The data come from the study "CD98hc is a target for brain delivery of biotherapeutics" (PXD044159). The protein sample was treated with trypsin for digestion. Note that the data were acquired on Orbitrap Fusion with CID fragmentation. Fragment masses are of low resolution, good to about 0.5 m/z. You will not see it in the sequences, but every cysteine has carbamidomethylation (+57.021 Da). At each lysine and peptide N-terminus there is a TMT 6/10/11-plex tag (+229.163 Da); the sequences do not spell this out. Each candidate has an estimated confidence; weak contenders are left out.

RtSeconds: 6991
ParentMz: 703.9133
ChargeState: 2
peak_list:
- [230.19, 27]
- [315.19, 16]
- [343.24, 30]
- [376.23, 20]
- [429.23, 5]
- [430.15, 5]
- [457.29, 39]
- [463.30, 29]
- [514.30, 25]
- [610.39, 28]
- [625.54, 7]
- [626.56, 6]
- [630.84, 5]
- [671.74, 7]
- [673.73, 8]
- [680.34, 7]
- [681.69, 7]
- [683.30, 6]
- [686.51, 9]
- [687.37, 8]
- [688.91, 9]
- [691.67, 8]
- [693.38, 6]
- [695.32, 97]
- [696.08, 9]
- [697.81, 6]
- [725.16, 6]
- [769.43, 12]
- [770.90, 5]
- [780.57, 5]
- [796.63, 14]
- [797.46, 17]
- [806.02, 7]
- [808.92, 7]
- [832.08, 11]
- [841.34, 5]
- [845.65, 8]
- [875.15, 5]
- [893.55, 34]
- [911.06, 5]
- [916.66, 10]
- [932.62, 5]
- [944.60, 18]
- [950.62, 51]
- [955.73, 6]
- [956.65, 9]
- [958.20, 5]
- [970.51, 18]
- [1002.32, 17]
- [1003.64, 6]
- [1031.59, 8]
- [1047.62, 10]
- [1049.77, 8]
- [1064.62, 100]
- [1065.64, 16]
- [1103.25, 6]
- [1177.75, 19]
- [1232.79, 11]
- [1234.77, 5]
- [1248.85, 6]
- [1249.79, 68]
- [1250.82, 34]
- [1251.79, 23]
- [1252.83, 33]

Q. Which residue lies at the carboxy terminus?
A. Lysine, i.e. K.

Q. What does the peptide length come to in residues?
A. 8 residues in total.

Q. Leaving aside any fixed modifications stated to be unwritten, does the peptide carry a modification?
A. Nope.

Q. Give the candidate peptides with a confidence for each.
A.
1) INGPWFSK | 99%

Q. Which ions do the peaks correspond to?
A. y1 = 376.23, y2 = 463.30, y3 = 610.39, y4 = 796.63, y5 = 893.55, y6 = 950.62, y7 = 1064.62, b1 = 343.24, b2 = 457.29, b3 = 514.30, b5 = 797.46, b6 = 944.60, b7 = 1031.59, y6-H2O = 932.62, y7-NH3 = 1047.62, b5-NH3 = 780.57, a1 = 315.19, a2 = 429.23, a5 = 769.43, a7 = 1003.64, p-H2O 2+ = 695.32, y7 iso1 = 1065.64